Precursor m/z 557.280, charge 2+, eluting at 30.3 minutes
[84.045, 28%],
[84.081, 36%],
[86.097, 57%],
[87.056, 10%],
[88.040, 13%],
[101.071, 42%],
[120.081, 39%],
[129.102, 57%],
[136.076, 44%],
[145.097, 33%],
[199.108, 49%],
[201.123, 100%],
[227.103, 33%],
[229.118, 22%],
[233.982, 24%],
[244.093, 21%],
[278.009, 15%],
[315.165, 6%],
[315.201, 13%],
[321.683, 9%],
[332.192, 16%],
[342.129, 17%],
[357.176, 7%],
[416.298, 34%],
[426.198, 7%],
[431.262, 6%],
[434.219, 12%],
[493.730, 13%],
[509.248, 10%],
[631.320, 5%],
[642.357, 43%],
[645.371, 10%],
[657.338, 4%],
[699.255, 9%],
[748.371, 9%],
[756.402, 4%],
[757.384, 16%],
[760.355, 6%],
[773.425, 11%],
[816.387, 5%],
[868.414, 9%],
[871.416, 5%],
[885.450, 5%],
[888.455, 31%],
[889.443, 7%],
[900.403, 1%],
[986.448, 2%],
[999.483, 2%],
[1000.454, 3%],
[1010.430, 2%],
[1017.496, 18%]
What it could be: {"DLQDPNVQGK": "high"}
Elemental formula: C46H76N14O18
Calculated monoisotopic mass: 1112.5462 Da
Share of listed intensity explained: 51%
Stretches of unproven order: D1-L2, P5-N6, Q8-K10
Interpreted peaks:
84.05  Q-NH3 immonium
84.08  K-NH3 immonium
86.10  L/I immonium
87.06  N immonium
88.04  a1
101.07  Q immonium
129.10  y1-H2O
201.12  a2
229.12  b2
315.17  y3-NH3
321.68  y6++
332.19  y3
357.18  b3
426.20  DPNV internal
431.26  y4
434.22  y8-H2O++
642.36  y6
757.38  y7
868.41  y8-NH3
885.45  y8

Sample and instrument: This sample is of Mus musculus origin. Digestion of the proteins employed trypsin. Instrument and fragmentation method: Q Exactive HF-X, HCD.